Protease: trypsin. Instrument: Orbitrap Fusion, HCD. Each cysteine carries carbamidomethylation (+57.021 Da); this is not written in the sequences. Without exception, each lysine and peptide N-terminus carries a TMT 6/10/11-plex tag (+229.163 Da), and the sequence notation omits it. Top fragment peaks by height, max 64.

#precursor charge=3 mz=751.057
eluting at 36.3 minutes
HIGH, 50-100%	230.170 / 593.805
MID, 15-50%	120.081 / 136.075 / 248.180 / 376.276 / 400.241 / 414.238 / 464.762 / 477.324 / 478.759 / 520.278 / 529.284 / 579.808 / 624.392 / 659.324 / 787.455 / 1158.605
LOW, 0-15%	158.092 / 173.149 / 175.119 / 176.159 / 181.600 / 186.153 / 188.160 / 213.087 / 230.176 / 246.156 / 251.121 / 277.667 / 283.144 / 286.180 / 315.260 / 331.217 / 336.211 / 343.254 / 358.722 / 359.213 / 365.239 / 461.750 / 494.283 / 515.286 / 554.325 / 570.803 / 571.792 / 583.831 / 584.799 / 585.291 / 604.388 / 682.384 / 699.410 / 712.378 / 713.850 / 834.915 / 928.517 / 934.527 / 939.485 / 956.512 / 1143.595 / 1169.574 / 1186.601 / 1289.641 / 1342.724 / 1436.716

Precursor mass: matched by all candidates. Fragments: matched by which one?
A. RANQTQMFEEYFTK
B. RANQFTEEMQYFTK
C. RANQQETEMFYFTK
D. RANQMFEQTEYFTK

The answer is C. Compare the matched b and y ions: 8 for A, 6 for B, 14 for C and 6 for D.

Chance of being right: 99%
Peak assignments:
mz,ion
376.28,y1
477.32,y2
624.39,y3
787.46,y4
934.53,y5
286.18,b3^2
699.41,b4
414.24,b5^2
956.51,b6
478.76,b6^2
529.28,b7^2
1186.60,b8
593.81,b8^2
659.32,b9^2
554.33,b3-NH3
277.67,b3-NH3^2
682.38,b4-NH3
939.49,b6-NH3
520.28,b7-H2O^2
1169.57,b8-NH3
584.80,b8-H2O^2
585.29,b8-NH3^2
928.52,a6
1158.61,a8
120.08,immonium F
136.08,immonium Y
230.17,cleaved tag